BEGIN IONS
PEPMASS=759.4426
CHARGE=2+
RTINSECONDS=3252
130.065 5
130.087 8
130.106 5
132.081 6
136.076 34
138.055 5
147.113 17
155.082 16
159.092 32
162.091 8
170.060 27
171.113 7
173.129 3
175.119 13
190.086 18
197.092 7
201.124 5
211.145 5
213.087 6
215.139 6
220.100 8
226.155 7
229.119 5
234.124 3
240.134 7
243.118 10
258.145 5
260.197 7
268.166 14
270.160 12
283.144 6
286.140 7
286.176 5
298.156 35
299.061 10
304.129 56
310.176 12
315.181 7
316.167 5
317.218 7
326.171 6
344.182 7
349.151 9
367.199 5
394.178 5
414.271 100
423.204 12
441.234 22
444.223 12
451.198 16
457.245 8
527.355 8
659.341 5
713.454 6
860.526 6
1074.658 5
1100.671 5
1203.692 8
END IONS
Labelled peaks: 147.11 (y1); 260.20 (y2); 317.22 (y3); 414.27 (y4); 527.36 (y5); 713.45 (y7); 860.53 (y8); 1074.66 (y10); 1203.69 (y11); 315.18 (b2); 444.22 (b3); 130.09 (y1-NH3); 298.16 (b2-NH3); 268.17 (int(IPG)); 326.17 (int(ETL-H2O)); 344.18 (int(ETL)); 159.09 (imm W)
Plausible peptides:
1. WKETLFSVIPGLK (firm)
Formula: C74H116N16O18; Monoisotopic mass: 1516.8654 Da; Error: +3.5 ppm; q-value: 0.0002; Source protein: Inter-alpha-trypsin inhibitor heavy chain 4 (ITIH4, A0A3Q2H3F6); Position in protein: 868-880; Organism: Equus caballus; Order not shown by the fragments: W1-K2, T4-L5, S7-V8

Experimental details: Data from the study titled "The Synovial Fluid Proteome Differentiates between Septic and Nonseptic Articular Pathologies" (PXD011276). Sample: Equus caballus. Conditions of this sample: material: synovial fluid; health: osteochondrosis; extract: ProteoMiner low-abundance protein enrichment, on-bead tryptic digest. The peptides come from proteins digested with trypsin. Run on Q Exactive.